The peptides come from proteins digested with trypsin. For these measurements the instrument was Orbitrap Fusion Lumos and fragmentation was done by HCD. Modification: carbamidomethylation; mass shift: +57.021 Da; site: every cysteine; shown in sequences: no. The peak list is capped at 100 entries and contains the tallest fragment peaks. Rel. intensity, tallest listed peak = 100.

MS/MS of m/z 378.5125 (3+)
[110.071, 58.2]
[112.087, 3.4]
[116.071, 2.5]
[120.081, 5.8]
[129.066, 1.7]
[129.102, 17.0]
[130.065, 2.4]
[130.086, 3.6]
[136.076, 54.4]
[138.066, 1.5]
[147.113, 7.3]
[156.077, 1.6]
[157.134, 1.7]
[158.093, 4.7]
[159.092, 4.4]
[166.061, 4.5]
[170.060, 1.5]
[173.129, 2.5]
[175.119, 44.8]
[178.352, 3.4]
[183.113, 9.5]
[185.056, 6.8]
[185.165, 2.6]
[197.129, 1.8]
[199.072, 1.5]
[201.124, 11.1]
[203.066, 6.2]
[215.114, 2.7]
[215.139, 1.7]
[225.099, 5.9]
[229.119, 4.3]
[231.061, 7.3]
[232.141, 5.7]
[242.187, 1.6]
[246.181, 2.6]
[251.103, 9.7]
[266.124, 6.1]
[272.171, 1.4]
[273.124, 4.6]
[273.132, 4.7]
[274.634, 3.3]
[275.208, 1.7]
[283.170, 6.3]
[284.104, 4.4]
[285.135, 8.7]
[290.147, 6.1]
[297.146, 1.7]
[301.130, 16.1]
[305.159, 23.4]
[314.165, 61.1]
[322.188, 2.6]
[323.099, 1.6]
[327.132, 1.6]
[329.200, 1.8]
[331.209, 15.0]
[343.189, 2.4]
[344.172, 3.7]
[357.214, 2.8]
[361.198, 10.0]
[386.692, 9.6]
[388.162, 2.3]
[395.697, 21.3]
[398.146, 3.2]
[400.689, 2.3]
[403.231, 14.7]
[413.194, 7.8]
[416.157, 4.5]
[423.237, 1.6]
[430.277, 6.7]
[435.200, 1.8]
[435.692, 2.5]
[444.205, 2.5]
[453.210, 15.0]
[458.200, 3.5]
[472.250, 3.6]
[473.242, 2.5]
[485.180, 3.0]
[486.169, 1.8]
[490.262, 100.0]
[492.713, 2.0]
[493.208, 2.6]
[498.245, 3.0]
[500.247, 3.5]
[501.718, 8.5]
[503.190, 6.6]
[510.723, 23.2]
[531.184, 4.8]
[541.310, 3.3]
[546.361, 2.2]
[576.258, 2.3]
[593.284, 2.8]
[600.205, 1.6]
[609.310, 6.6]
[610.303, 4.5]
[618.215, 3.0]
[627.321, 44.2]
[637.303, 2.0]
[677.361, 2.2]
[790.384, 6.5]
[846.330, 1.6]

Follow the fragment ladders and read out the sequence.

The precursor has m/z 378.5125 and charge 3+, which gives a neutral mass of 1132.516 Da.

y series from the C-terminal end, starting value H2O + H+ (19.018):
y1 175.119: +156.101 = R
y2 290.147: +115.028 = D
y3 403.231: +113.084 = L/I
y4 490.262: +87.031 = S
y5 627.321: +137.059 = H
y6 790.384: +163.063 = Y
Subtract the last y ion from the whole peptide (MH+): 343.14 = a gap that this step does not resolve

So far the sequence reads [gap 343.14]YHSLDR, with masses in place of the unread parts. L stands for leucine or isoleucine, which have the same mass.

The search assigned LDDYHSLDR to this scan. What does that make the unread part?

- LDD: calculated 343.138, observed 343.14
Calculated mass 1132.515 Da; observed 1132.516 Da.

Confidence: secure, 99%
Fragment annotation:
- 110.071: imm. H
- 112.087: imm. R-NH3
- 136.076: imm. Y
- 158.093: y1-NH3
- 175.119: y1
- 201.124: a2
- 203.066: int(DD-CO)
- 225.099: int(HS)
- 229.119: b2
- 231.061: int(DD)
- 290.147: y2
- 301.130: int(YH)
- 305.159: y5-H2O^2
- 314.165: y5^2
- 386.692: y6-H2O^2
- 388.162: int(YHS)
- 395.697: y6^2
- 403.231: y3
- 416.157: int(DYH)
- 444.205: y7-H2O^2
- 453.210: y7^2
- 472.250: y4-H2O
- 490.262: y4
- 501.718: y8-H2O^2
- 503.190: int(DYHS)
- 510.723: y8^2
- 531.184: int(DDYH)
- 609.310: y5-H2O
- 627.321: y5
- 790.384: y6